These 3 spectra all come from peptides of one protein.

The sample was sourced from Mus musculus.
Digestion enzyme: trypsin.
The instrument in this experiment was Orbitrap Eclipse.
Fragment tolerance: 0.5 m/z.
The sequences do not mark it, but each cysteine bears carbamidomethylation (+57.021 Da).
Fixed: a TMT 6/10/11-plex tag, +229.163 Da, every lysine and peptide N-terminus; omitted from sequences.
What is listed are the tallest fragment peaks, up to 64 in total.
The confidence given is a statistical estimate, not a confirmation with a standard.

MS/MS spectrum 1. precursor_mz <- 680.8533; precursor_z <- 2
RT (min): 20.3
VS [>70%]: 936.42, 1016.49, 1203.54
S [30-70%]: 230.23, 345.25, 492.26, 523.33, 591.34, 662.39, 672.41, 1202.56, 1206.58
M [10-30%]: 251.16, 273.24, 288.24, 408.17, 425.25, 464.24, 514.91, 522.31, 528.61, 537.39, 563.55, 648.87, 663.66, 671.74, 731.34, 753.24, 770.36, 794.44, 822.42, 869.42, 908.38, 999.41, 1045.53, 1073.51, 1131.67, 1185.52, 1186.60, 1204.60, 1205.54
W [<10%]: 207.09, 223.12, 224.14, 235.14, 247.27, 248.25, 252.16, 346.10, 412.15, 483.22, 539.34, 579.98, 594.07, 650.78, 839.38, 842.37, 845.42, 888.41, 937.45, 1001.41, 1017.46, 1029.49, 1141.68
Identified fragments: 1016.49 = y8, 936.42 = b6, 345.25 = b1, 492.26 = b2, 591.34 = b3, 662.39 = b4, 822.42 = b5, 537.39 = b7²⁺, 770.36 = y6, 1186.60 = b8, 464.24 = a2, 408.17 = y3-NH3, 522.31 = y4-NH3, 1045.53 = a7, 288.24 = y2, 869.42 = y7, 1073.51 = b7, 425.25 = y3, 794.44 = a5, 671.74 = precursor-H2O²⁺, 539.34 = y4, 937.45 = b6 M+1, 1017.46 = y8 M+1
Top candidate: DFVACNHLR
Confidence: high, 99%

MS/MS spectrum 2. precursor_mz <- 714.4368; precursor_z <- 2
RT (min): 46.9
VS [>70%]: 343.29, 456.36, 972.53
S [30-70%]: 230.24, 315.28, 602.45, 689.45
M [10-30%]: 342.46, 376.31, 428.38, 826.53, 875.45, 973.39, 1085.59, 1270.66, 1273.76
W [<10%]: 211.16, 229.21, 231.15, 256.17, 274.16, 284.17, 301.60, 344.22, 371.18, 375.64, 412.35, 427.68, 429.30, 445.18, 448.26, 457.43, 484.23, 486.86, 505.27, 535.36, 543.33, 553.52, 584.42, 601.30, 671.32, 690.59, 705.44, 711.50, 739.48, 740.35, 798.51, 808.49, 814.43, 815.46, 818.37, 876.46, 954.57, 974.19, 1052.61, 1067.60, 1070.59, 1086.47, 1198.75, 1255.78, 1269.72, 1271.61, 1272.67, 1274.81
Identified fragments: 972.53 = y6, 343.29 = b1, 456.36 = b2, 602.45 = y3, 689.45 = y4, 315.28 = a1, 376.31 = y1, 1085.59 = y7, 428.38 = a2, 826.53 = b5, 875.45 = y5, 973.39 = y6 M+1, 739.48 = b4, 711.50 = a4, 954.57 = y6-H2O, 553.52 = b3, 798.51 = a5, 1052.61 = b7, 457.43 = b2 M+1, 486.86 = y6²⁺, 876.46 = y5 M+1, 1086.47 = y7 M+1, 505.27 = y2, 690.59 = y4 M+1, 671.32 = y4-H2O, 808.49 = b5-H2O, 535.36 = b3-H2O, 1067.60 = y7-H2O, 740.35 = b4 M+1
Top candidate: LLPWSPEK
Confidence: high, 99%

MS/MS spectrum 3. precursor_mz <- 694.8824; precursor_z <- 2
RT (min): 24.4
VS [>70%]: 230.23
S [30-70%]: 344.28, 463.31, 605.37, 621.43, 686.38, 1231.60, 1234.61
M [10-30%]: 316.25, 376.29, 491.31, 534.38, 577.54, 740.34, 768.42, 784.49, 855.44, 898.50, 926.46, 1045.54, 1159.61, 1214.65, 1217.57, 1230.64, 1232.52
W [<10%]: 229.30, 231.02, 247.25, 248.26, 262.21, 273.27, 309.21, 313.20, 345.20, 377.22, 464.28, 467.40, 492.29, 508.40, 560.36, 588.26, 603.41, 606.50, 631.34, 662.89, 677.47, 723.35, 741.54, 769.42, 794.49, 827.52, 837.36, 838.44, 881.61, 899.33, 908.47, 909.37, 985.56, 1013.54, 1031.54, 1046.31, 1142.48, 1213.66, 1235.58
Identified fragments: 344.28 = b1, 463.31 = y2 or a2, 605.37 = b3, 621.43 = y4, 784.49 = y5, 376.29 = y1, 898.50 = y6, 855.44 = b5, 534.38 = y3, 768.42 = b4, 491.31 = b2, 1045.54 = y7, 316.25 = a1, 926.46 = b6, 1013.54 = b7, 606.50 = b3 M+1, 909.37 = b6-NH3, 827.52 = a5, 899.33 = y6 M+1, 837.36 = b5-H2O, 908.47 = b6-H2O, 377.22 = y1 M+1, 985.56 = a7, 603.41 = y4-H2O, 769.42 = b4 M+1, 492.29 = b2 M+1, 588.26 = b3-NH3
Top candidate: NFNYSASK
Confidence: high, 99%

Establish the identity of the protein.
Inactive pancreatic lipase-related protein 1 (Pnliprp1, Q5BKQ4).

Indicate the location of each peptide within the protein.
LLPWSPEK (44-51), NFNYSASK (157-164), DFVACNHLR (275-283).

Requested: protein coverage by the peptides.
25 out of 473 residues (5%).